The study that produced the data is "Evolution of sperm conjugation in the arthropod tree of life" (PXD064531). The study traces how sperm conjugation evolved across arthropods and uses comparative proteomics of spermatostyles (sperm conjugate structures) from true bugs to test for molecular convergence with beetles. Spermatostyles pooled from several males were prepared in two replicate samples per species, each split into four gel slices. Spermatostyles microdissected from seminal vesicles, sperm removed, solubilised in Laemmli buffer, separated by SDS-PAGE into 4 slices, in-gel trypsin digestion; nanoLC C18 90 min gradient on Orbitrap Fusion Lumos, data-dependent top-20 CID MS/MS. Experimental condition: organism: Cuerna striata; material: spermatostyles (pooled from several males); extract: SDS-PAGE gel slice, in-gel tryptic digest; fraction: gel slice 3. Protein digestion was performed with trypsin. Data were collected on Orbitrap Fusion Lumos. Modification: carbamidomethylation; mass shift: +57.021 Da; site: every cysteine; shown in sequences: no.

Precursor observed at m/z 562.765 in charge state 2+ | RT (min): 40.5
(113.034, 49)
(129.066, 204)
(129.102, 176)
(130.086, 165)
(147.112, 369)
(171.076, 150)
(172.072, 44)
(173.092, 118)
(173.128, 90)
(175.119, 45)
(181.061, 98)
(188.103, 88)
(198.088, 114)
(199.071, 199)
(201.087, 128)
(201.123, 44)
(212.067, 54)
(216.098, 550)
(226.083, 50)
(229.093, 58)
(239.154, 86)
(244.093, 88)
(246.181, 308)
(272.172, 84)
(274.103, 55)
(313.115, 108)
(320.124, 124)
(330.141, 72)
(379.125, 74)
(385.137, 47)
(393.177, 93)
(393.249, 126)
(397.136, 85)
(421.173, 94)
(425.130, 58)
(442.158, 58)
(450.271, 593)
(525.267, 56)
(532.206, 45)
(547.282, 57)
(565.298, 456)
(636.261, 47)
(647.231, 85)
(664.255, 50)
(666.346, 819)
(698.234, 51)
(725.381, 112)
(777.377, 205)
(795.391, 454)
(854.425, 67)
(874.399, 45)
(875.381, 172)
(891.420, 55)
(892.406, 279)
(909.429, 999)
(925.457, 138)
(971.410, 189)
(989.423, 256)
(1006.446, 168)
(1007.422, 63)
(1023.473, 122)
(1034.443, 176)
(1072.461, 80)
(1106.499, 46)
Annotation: 147.112 [y1 +K], 246.181 [y2 +V], 393.249 [y3 +F], 450.271 [y4 +G], 565.298 [y5 +D], 666.346 [y6 +T], 795.391 [y7 +E], 909.429 [y8 +N], 1023.473 [y9 +N], 216.098 [b2 +TN], 330.141 [b3 +N], 129.102 [y1-18], 130.086 [y1-17], 547.282 [y5-18], 777.377 [y7-18], 891.420 [y8-18], 892.406 [y8-17], 1006.446 [y9-17], 198.088 [b2-18], 199.071 [b2-17], 313.115 [b3-17], 442.158 [b4-17], 188.103 [a2], 226.083 [internal NE-18], 229.093 [internal NN], 244.093 [internal NE], 274.103 [internal TDG], 320.124 [internal DGF], 421.173 [internal TDGF]
Leading candidate: TNNETDGFVK - 99%
Mods: none
Cleavages seen: 9 of 9
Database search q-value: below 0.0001
Precursor neutral mass: 1123.515 Da
Looks chimeric with: AEAESLYQSK, charge 2, m/z 563.27; its peaks: 201.087 [b2], 525.267 [y4], 725.381 [y6], 854.425 [y7], 925.457 [y8]